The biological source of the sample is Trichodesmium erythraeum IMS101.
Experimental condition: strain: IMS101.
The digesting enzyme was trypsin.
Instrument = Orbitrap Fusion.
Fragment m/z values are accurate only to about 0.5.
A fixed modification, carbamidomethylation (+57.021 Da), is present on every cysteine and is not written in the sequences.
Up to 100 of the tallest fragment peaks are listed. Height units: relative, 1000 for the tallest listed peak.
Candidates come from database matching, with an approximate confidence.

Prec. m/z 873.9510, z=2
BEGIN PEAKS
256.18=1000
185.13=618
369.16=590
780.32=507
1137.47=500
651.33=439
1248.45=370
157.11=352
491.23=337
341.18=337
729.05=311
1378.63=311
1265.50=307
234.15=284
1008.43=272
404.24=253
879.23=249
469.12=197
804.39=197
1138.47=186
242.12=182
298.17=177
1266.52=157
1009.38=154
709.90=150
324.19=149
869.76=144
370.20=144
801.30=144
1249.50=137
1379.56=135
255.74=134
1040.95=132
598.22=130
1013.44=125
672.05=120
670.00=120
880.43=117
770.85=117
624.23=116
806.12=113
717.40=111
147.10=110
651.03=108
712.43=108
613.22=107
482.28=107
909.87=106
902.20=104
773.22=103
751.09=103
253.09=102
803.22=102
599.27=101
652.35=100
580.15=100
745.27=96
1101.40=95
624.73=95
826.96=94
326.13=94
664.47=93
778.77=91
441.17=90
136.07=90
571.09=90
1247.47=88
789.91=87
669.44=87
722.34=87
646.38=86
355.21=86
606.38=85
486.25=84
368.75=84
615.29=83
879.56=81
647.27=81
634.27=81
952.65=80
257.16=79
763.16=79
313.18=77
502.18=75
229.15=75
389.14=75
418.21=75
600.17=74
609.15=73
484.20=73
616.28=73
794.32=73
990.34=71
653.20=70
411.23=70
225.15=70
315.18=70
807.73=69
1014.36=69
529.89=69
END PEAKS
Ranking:
* AIALLQEEVECSGISK | high, 99%
Modified residues: only the fixed ones
Monoisotopic mass: 1745.8870 Da
Precursor error: +0.3 ppm
Bond coverage: 12 of 15
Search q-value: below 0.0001
Protein: 2-amino-4-hydroxy-6-hydroxymethyldihydropteridine diphosphokinase (Tery_0688, Q118E9)
Location: 155-170
Taxon: Trichodesmium erythraeum
Measured neutral mass: 1745.887 Da
Order not shown by the fragments: A1-I2, E8-V9, G13-I14
What each peak is: y1 at 147.10; a2 at 157.11; b2 at 185.13; y2 at 234.15; b3 at 256.18; a4 at 341.18; b4 at 369.16; b4 iso1 at 370.20; y4 at 404.24; b5 at 482.28; y5 at 491.23; y6-NH3 at 634.27; y6 at 651.33; y6 iso1 at 652.35; b7-NH3 at 722.34; y7-NH3 at 763.16; y7 at 780.32; y9-H2O at 990.34; y9 at 1008.43; y9 iso1 at 1009.38; y10 at 1137.47; y10 iso1 at 1138.47; y11 at 1265.50; y11 iso1 at 1266.52; y12 at 1378.63; y12 iso1 at 1379.56